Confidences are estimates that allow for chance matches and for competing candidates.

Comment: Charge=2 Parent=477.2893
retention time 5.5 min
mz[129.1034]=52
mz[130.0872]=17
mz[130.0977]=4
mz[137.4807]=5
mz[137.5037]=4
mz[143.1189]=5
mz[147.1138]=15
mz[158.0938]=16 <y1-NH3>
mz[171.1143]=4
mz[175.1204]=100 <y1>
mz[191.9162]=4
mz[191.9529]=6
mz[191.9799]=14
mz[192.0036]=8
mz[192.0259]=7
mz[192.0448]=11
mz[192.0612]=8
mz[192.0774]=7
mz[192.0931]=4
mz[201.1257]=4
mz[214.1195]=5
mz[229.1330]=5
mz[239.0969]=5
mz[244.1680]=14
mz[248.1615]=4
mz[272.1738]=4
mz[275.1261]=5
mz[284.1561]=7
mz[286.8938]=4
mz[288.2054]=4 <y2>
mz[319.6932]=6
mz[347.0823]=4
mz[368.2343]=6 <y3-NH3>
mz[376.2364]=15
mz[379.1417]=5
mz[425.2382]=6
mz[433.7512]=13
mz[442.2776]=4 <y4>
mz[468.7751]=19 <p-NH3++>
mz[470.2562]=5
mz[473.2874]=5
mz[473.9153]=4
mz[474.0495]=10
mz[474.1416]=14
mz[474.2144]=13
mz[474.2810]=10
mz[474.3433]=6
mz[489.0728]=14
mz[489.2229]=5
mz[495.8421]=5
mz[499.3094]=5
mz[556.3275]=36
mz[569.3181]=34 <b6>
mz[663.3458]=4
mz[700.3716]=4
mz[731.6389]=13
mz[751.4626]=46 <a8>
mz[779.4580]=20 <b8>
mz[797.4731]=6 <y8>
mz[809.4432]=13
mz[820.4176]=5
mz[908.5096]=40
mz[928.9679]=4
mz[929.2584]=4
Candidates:
* RQGGLGPIR, 65%

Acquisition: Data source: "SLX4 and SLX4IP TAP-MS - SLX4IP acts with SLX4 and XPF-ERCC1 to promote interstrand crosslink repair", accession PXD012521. Organism: Homo sapiens. Conditions of this sample: strain: HEK293T; material: cells; genotype: stable expression of C-terminal SFB-tagged SLX4IP; treatment: untreated; extract: tandem affinity purification (streptavidin and S-protein beads). The protease here was trypsin. Acquisition: HCD on Q Exactive.